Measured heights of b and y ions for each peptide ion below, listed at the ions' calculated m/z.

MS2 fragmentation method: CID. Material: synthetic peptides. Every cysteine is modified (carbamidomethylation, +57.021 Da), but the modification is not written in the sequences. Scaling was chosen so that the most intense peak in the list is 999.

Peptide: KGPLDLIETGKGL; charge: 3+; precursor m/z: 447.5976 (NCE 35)
[
189.123 / 40 "y2"
238.147 / 70 "y5(2+)"
302.669 / 150 "y6(2+)"
312.689 / 70 "b6(2+)"
317.218 / 20 "y3"
359.211 / 90 "y7(2+)"
369.231 / 390 "b7(2+)"
374.240 / 280 "y4"
396.261 / 20 "b4"
415.753 / 20 "y8(2+)"
433.753 / 300 "b8(2+)"
475.287 / 420 "y5"
484.277 / 230 "b9(2+)"
511.287 / 120 "b5"
576.835 / 70 "b11(2+)"
578.335 / 10 "y11(2+)"
604.330 / 539 "y6"
605.346 / 260 "b12(2+)"
606.845 / 60 "y12(2+)"
624.372 / 999 "b6"
717.414 / 10 "y7"
737.456 / 300 "b7"
866.498 / 50 "b8"
]

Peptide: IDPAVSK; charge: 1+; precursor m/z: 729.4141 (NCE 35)
[
234.145 / 20 "y2"
333.213 / 40 "y3"
397.208 / 30 "b4"
496.277 / 110 "b5"
501.303 / 999 "y5"
583.309 / 40 "b6"
]

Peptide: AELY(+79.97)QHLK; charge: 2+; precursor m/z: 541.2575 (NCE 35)
[
201.087 / 160 "b2"
260.197 / 40 "y2"
314.171 / 50 "b3"
384.676 / 10 "y5(2+)"
397.256 / 50 "y3"
441.218 / 999 "y6(2+)"
468.205 / 40 "b7(2+)"
505.739 / 70 "y7(2+)"
525.314 / 140 "y4"
557.201 / 50 "b4"
685.259 / 20 "b5"
768.344 / 450 "y5"
822.318 / 70 "b6"
881.428 / 539 "y6"
935.402 / 130 "b7"
]

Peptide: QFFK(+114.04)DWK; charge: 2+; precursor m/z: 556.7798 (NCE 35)
[
276.134 / 60 "b2"
333.192 / 999 "y2"
345.682 / 30 "y4(2+)"
390.687 / 80 "b5(2+)"
419.216 / 150 "y5(2+)"
423.203 / 70 "b3"
448.219 / 230 "y3"
483.727 / 40 "b6(2+)"
492.751 / 100 "y6(2+)"
665.341 / 30 "b4"
690.357 / 170 "y4"
780.367 / 270 "b5"
837.425 / 210 "y5"
966.447 / 60 "b6"
984.494 / 60 "y6"
]

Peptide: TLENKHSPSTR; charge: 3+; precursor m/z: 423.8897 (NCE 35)
[
215.139 / 115 "b2"
230.629 / 82 "y4(2+)"
274.145 / 65 "y5(2+)"
342.675 / 16 "y6(2+)"
344.182 / 98 "b3"
362.193 / 49 "b6(2+)"
363.199 / 33 "y3"
405.709 / 999 "b7(2+)"
406.722 / 65 "y7(2+)"
458.225 / 16 "b4"
460.251 / 262 "y4"
463.744 / 33 "y8(2+)"
528.265 / 491 "y9(2+)"
547.283 / 82 "y5"
548.275 / 33 "b10(2+)"
584.807 / 33 "y10(2+)"
586.320 / 16 "b5"
684.342 / 33 "y6"
810.410 / 16 "b7"
]